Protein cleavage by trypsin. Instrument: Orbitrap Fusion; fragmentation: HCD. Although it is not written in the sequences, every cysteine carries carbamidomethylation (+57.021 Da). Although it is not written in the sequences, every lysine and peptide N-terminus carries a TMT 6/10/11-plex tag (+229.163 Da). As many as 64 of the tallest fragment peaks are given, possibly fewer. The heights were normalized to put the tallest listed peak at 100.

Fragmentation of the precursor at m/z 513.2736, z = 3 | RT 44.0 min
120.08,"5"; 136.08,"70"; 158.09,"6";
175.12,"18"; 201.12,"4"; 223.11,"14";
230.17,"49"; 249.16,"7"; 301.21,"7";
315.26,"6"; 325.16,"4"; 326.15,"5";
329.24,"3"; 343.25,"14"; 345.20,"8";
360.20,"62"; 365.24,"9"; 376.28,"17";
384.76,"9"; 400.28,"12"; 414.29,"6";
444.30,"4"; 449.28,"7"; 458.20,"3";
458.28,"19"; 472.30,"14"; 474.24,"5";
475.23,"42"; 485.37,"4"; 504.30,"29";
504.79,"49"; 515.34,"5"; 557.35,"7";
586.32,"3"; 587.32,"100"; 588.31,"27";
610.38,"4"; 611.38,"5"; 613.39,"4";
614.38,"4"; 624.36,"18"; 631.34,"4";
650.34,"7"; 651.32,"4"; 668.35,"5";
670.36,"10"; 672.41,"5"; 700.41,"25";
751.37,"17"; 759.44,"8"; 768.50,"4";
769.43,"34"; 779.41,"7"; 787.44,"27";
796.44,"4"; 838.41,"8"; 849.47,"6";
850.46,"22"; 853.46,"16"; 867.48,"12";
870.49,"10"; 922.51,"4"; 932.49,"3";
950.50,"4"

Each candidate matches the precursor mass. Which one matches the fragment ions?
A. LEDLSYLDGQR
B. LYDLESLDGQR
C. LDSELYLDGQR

The answer is A. The b and y ion matches total 12 for A, 6 for B and 9 for C.

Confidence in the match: high, 99%
Assignments: imm. Y 136.08 | y1-NH3 158.09 | y1 175.12 | LS internal 201.12 | tag ion 230.17 | a1 315.26 | b1 343.25 | y3 360.20 | a2 444.30 | y4-NH3 458.20 | b2 472.30 | y4 475.23 | b3 587.32 | y5 588.31 | a4 672.41 | b4 700.41 | y6 751.37 | a5 759.44 | b5-H2O 769.43 | b5 787.44 | y7 838.41 | a6 922.51 | b6-H2O 932.49 | b6 950.50